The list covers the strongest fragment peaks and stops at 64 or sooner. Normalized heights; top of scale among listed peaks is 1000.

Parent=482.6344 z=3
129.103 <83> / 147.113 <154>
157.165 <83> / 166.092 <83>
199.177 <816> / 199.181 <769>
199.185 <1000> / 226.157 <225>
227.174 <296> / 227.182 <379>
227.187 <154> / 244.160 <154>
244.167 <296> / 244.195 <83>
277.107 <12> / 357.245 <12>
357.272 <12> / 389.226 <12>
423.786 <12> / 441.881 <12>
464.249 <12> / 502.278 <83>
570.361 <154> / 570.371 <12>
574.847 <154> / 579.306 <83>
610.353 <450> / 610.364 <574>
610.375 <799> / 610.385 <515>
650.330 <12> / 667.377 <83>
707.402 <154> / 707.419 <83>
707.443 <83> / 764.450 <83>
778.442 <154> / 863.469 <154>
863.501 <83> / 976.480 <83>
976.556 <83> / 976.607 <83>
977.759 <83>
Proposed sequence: LLAGVTIAHGGVLPK
Posterior probability: 0.99
Theoretical neutral mass: 1444.8766 Da | Matched intensity: 34%
Peak identities:
199.181 → a2
610.364 → y13++
227.174 → b2
244.167 → y2
226.157 → y2-H2O
147.113 → y1
570.361 → y6
574.847 → y12++
778.442 → y8
129.103 → y1-H2O
707.419 → y7
357.245 → y3

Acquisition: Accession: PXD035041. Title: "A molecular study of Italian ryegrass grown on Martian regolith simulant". The material is from Lolium multiflorum. Italian ryegrass (Lolium multiflorum) was grown for 14 days on normal soil or on a Martian regolith simulant (MMS-1) to study molecular responses. Leaf and root proteomes were profiled in three biological replicates per condition, alongside gene expression, microscopy and soil analyses. Experimental condition: material: root. The digesting enzyme was trypsin. The peptides were measured on TripleTOF 6600.